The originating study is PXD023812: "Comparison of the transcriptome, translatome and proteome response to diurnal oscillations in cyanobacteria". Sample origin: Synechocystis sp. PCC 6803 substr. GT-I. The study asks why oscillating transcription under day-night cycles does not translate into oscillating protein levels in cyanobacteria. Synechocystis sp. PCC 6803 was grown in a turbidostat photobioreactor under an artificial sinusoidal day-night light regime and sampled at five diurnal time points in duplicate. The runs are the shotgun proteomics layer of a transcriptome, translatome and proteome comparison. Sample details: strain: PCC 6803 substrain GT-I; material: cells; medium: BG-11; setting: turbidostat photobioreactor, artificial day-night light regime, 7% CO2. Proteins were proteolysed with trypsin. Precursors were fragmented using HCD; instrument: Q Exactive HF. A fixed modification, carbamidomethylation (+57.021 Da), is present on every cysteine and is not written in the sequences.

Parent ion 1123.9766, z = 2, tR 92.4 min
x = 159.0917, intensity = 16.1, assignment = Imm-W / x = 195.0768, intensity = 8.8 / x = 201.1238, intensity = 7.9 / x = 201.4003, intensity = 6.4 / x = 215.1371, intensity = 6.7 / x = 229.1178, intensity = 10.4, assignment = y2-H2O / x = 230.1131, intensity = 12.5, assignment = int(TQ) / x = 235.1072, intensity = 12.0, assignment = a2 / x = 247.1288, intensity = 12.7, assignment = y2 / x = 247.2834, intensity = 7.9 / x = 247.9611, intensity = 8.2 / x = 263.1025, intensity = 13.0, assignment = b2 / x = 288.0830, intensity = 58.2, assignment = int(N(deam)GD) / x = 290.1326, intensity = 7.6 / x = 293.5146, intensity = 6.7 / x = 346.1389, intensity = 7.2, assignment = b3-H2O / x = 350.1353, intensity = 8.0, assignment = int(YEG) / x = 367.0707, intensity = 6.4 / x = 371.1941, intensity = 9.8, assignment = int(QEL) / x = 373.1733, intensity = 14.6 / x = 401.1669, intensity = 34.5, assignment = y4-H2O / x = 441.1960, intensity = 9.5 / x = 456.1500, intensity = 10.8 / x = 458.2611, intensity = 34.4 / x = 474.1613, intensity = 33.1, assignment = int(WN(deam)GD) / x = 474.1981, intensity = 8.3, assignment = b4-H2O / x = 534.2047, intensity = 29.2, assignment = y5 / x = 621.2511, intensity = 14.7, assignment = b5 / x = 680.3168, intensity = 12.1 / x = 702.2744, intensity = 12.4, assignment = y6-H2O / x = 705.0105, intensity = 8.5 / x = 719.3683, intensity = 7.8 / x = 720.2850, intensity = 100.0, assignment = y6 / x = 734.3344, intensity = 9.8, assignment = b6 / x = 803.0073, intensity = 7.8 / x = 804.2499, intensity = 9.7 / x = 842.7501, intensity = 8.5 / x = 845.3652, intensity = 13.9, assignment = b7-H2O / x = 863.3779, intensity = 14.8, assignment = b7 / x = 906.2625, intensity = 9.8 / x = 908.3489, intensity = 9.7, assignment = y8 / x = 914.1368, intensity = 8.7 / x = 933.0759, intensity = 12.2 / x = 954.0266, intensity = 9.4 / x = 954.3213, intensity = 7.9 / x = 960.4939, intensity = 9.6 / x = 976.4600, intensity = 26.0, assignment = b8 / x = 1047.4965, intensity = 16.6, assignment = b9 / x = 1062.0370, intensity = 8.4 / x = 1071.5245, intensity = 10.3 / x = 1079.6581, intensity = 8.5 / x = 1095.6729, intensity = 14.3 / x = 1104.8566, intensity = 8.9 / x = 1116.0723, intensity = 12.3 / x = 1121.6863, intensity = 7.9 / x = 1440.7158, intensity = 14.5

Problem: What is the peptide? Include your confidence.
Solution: DFTQELELAYEGMWN(deam)GDLD 98%

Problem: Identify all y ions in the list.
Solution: y2, y5, y6 and y8.

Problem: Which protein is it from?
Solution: Slr1816 protein (slr1816, P73701), residues 699 to 717.